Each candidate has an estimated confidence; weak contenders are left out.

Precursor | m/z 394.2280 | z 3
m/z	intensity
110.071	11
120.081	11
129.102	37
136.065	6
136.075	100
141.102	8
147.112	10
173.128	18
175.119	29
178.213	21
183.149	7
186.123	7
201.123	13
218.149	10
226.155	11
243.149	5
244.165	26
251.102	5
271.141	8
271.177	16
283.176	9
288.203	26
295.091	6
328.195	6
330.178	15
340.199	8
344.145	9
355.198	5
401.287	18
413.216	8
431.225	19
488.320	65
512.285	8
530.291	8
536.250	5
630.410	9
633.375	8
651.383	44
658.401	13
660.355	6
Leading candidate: SK(+114.04)TVYSILR, probability 99%
Mods: a diglycine remnant of ubiquitin on K2
Molecular formula: C52H89N15O16
Monoisotopic mass: 1179.6612 Da
Explained intensity: 61%
Bond coverage: 7 of 8
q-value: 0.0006
Protein: Eukaryotic translation initiation factor 2 subunit 1 (EIF2S1, P05198)
Residues: 105-113
Organism: Homo sapiens
Residues the ladder does not order: S1-K2
Interpreted peaks:
Y immonium: 136.075
int(TV-28): 173.128
y1: 175.119
int(TV): 201.123
int(YS): 251.102
y2-17: 271.177
y2: 288.203
b2: 330.178
y3: 401.287
b3-18: 413.216
b3: 431.225
y4: 488.320
b4-18: 512.285
b4: 530.291
y5-18: 633.375
y5: 651.383

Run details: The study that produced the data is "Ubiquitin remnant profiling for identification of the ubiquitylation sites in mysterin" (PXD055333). This one is from Homo sapiens. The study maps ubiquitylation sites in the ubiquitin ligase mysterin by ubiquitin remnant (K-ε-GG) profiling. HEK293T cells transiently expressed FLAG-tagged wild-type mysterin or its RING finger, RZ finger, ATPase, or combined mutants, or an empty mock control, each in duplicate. Conditions of this sample: strain: HEK293T; material: cells; genotype: mysterin wild type overexpression; extract: K-ε-GG ubiquitin remnant peptide enrichment. Proteins were digested with trypsin. Instrument: Orbitrap Fusion Lumos (fragmentation by HCD).